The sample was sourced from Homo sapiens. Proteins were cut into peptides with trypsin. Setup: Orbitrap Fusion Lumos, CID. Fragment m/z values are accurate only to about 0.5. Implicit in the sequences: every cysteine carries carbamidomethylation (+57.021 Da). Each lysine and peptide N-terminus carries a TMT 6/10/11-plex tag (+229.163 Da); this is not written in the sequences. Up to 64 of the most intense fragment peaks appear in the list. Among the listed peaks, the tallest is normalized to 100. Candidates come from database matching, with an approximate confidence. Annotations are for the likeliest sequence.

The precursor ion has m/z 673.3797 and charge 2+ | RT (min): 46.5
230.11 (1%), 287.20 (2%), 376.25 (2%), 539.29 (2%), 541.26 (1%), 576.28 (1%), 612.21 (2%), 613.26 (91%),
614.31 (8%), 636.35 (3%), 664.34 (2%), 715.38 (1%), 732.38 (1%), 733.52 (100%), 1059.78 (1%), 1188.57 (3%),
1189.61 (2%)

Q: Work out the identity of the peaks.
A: 376.25 y(1) +K | 539.29 y(2) +Y | 636.35 y(3) +P | 733.52 y(4) +P | 287.20 b(1) +G | 613.26 b(5) | 614.31 b(5) iso1

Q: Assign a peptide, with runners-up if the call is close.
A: {"GPGGDPPYK": "99%"}

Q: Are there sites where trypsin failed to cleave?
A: There are none.

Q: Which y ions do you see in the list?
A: y1, y2, y3 and y4.

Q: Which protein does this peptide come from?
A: Mucin-5B (MUC5B, Q9HC84), residues 977 to 985.